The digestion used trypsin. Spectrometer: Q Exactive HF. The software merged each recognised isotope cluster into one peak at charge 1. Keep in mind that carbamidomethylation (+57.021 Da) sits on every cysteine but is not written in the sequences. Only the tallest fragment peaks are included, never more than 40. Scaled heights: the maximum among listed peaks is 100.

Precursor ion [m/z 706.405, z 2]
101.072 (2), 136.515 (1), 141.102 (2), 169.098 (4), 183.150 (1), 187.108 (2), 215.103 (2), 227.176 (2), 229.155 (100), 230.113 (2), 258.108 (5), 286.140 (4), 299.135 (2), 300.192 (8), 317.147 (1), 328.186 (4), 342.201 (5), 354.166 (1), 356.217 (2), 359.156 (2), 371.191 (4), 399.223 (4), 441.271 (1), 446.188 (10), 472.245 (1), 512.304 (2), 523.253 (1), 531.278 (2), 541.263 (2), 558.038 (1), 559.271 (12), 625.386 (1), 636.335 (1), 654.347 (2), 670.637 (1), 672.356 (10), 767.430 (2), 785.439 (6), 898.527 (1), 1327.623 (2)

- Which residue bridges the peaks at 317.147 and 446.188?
  Delta = 129.041; match: glutamate (E) (residue mass 129.043).

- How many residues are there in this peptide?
  Its length is 13 residues.

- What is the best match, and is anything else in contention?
    STQEILLLDVAPL, probability 99%

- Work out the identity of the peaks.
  [(101.072, "imm(Q)"), (141.102, "internal AP-CO"), (169.098, "internal AP"), (187.108, "internal DV-CO"), (215.103, "internal DV"), (227.176, "internal IL"), (229.155, "y2"), (230.113, "internal TQ"), (258.108, "internal QE"), (286.140, "internal DVA"), (299.135, "b3-H2O"), (300.192, "y3"), (317.147, "b3"), (328.186, "internal LDV"), (342.201, "internal LLD"), (356.217, "internal EIL"), (359.156, "internal TQE"), (371.191, "internal QEI"), (399.223, "internal LDVA"), (441.271, "internal LLDV"), (446.188, "b4"), (531.278, "a5"), (541.263, "b5-H2O"), (559.271, "b5"), (654.347, "b6-H2O"), (672.356, "b6"), (767.430, "b7-H2O"), (785.439, "b7"), (898.527, "b8")]

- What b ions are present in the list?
  b3, b4, b5, b6, b7 and b8.

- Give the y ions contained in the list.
  y2 and y3.